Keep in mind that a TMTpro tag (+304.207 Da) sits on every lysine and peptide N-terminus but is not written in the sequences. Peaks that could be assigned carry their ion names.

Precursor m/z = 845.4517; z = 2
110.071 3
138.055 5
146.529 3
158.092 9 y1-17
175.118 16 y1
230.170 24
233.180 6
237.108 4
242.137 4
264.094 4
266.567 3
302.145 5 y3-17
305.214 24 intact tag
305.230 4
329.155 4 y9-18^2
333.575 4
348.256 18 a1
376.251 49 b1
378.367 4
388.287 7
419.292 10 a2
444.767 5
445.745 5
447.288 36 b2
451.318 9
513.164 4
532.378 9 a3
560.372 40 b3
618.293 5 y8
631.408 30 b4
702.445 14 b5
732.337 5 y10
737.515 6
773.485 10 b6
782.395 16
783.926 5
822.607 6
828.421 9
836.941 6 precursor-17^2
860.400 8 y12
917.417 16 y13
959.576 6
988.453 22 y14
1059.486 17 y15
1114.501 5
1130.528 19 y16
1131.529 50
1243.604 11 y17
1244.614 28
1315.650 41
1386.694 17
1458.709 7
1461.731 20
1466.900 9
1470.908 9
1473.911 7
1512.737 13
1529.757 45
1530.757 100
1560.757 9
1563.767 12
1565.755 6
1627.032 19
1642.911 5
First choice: AALAAAGGAGGGGGGAGSR (high)
Formula: C62[13C]7H117N23[15N]2O24
Monoisotopic mass: 1688.8879 Da
Precursor mass error: +0.6 ppm
Share of listed intensity explained: 41%
Bond coverage: 10 of 18
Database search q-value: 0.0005

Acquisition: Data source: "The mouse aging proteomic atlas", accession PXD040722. Organism of origin: Mus musculus. Experimental condition: strain: C57BL/6J; genotype: wild type; mixed in run: ages 6, 15, 24 and 30 months. Cleavage enzyme: trypsin. Analysis was carried out on Orbitrap Fusion Lumos.